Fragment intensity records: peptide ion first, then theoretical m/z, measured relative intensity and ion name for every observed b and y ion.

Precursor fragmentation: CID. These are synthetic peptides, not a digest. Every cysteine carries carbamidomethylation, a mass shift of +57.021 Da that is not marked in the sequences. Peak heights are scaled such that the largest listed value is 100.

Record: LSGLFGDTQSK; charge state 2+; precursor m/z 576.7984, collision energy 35
201.1234	7	b2
234.1448	3	y2
258.1448	13	b3
318.1534	1	y6^2
362.2034	3	y3
371.2289	15	b4
391.6876	4	y7^2
448.2296	2	y8^2
463.2511	12	y4
476.7404	6	y9^2
518.2973	25	b5
520.2563	12	y10^2
578.2780	1	y5
635.2995	70	y6
690.3457	11	b7
782.3679	100	y7
791.3934	2	b8
895.4520	5	y8
919.4520	6	b9
952.4734	29	y9
1006.4840	3	b10
1039.5055	5	y10

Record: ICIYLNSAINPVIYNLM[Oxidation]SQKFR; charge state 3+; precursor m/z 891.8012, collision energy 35
274.1220	6	b2
322.1874	1	y2
387.2061	9	b3
450.2823	1	y3
463.2498	1	y7^2
520.2713	1	y8^2
550.2694	11	b4
578.3409	1	y4
658.3450	1	y10^2
663.3535	9	b5
665.3729	2	y5
756.4056	8	y12^2
777.3964	5	b6
812.4083	2	y6
813.4271	24	y13^2
864.4284	11	b7
869.9691	47	y14^2
905.4876	22	y15^2
925.4924	1	y7
935.4655	4	b8
949.0037	36	y16^2
1006.0251	100	y17^2
1039.5353	1	y8
1048.5496	3	b9
1062.5671	51	y18^2
1144.0988	93	y19^2
1162.5925	1	b10
1176.6082	1	b20^2
1200.6409	79	y20^2
1202.5986	16	y9
1259.6453	1	b11
1280.6561	2	y21^2
1315.6827	1	y10
1358.7137	1	b12
1414.7511	1	y11
1471.7977	1	b13
1511.8040	1	y12
1625.8468	1	y13
1634.8611	1	b14
1738.9309	1	y14

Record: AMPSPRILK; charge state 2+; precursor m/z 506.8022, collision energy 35
147.1128	1	y1
203.0849	3	b2
260.1969	1	y2
300.1376	1	b3
313.7210	1	y5^2
320.6654	1	b6^2
357.2371	1	y6^2
373.2809	1	y3
377.2074	1	b7^2
387.1697	1	b4
405.7634	100	y7^2
433.7495	1	b8^2
471.2837	2	y8^2
484.2224	1	b5
529.3820	1	y4
626.4348	3	y5
640.3235	1	b6
713.4669	1	y6
753.4076	1	b7
810.5196	20	y7
866.4917	1	b8
941.5601	1	y8

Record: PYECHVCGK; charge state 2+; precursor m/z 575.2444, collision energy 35
204.1343	6	y2
232.1203	1	y4^2
261.1234	30	b2
300.6497	1	y5^2
344.1314	1	b5^2
364.1649	47	y3
380.6651	4	y6^2
390.1660	20	b3
393.6656	1	b6^2
445.1864	8	y7^2
463.2333	27	y4
473.6809	3	b7^2
502.1917	6	b8^2
526.7180	67	y8^2
550.1966	15	b4
600.2922	22	y5
687.2555	21	b5
760.3229	56	y6
786.3239	46	b6
889.3655	100	y7
946.3546	23	b7
1003.3760	8	b8
1052.4288	19	y8

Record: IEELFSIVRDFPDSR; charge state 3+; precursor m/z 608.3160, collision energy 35
175.1190	1	y1
189.0926	1	y3^2
237.6190	1	y4^2
243.1339	9	b2
262.1510	6	y2
311.1532	1	y5^2
372.1765	5	b3
377.1779	1	y3
446.7172	1	y7^2
474.2307	6	y4
485.2606	4	b4
496.2514	2	y8^2
544.3110	3	b9^2
552.7935	2	y9^2
596.3094	14	y10^2
601.8244	1	b10^2
621.2991	2	y5
632.3290	2	b5
669.8437	24	y11^2
675.3586	3	b11^2
719.3610	1	b6
723.8850	1	b12^2
726.3857	16	y12^2
736.3260	2	y6
781.3985	2	b13^2
790.9070	100	y13^2
832.4451	1	b7
855.4283	20	y14^2
892.4272	1	y7
931.5135	1	b8
991.4955	1	y8
1087.6146	1	b9
1104.5796	1	y9
1191.6117	1	y10
1202.6416	1	b10
1349.7100	1	b11
1451.7642	1	y12